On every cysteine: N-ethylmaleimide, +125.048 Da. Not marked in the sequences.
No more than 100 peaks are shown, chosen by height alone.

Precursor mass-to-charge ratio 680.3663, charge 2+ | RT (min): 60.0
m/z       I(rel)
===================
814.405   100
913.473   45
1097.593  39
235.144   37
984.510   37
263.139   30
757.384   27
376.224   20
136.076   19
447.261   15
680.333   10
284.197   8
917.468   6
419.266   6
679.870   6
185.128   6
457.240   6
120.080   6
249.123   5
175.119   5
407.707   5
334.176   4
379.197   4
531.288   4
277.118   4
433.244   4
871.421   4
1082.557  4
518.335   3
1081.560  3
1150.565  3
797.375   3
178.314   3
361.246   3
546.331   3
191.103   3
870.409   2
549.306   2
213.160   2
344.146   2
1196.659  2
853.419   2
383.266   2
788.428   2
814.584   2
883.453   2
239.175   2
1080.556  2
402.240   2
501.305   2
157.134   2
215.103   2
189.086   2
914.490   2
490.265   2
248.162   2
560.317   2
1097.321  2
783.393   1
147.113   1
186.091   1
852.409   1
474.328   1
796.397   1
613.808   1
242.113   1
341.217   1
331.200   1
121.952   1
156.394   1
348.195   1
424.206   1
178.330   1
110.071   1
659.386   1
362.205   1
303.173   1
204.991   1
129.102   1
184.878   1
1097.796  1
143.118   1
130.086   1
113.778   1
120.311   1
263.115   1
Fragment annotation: 136.08 = immonium Y | 157.13 = int. LA-CO | 175.12 = y1 | 185.13 = int. LA | 213.16 = int. VL | 235.14 = a2 | 263.14 = b2 | 284.20 = int. VLA | 341.22 = int. LAVG | 376.22 = b3 | 379.20 = y6^2 | 383.27 = int. VLAV | 407.71 = y7^2 | 419.27 = a4 | 447.26 = b4 | 457.24 = y8^2 | 518.34 = a5 | 531.29 = y4 | 546.33 = b5 | 549.31 = y10^2 | 757.38 = y6 | 796.40 = y7-H2O | 797.38 = y7-NH3 | 814.41 = y7 | 913.47 = y8 | 984.51 = y9 | 1097.59 = y10 | 1196.66 = y11
Likeliest peptide: YVLAVGPENLER
P(correct): 99%
Next best: -
Chemical formula: C61H98N16O19 | Calculated mass: 1358.7194 Da | Precursor mass error: -1.0 ppm | Bonds covered: 8 of 11 | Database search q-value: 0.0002 | Precursor neutral mass: 1358.718 Da | Residues whose order the peaks leave open: P7-E8, N9-E11

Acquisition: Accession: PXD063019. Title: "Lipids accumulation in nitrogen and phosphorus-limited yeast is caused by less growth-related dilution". The study's record names Yarrowia lipolytica and Rhodotorula toruloides. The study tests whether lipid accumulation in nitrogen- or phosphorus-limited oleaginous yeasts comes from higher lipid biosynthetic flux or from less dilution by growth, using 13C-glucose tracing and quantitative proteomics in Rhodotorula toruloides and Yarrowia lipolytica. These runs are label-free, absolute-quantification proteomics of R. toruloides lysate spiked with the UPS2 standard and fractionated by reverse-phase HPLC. Experimental condition: strain: IFO0880; material: cells; method: label-free data-dependent acquisition, Orbitrap Fusion Lumos. Proteins were digested with trypsin. Spectra were acquired by HCD fragmentation.